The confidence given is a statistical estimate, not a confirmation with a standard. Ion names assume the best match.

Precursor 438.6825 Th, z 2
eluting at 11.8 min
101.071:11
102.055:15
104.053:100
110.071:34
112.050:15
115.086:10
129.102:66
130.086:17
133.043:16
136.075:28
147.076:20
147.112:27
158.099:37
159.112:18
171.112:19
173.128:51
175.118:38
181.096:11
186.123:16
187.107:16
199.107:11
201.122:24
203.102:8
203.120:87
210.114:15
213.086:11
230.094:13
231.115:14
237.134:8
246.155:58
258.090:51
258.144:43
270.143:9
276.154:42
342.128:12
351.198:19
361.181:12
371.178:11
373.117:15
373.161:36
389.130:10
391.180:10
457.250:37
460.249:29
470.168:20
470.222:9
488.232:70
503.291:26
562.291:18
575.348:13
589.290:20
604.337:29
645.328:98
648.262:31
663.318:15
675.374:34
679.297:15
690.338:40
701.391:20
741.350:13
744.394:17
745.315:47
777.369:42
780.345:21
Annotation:
ion	m/z
y1	147.112
y2	276.154
y3	391.180
y4	488.232
y5	648.262
y6	745.315
y6 2+	373.161
b3	389.130
y1-H2O	129.102
y1-NH3	130.086
y2-H2O	258.144
y4-H2O	470.222
internal PDE	342.128
internal C(cam)PD	373.117
internal PC(cam)PD	470.168
E immonium	102.055
M immonium	104.053
C(cam) immonium	133.043
Possible peptides:
1. MPC(cam)PDEK | 99%
PTMs: carbamidomethylation on C3
Calculated monoisotopic mass: 875.3517 Da
Matched intensity: 34%
Cleavages seen: 6 of 6
Source protein: Uncharacterized protein LOC116300186 (LOC116300186, A0A6P8I8H0)
Protein positions: 610-616
Neutral mass: 875.350 Da

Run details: Taxon: Actinia fragacea. The sample: extract: SDT buffer protein extract, trypsin digest. Protein cleavage by trypsin. Acquisition: HCD on Q Exactive HF.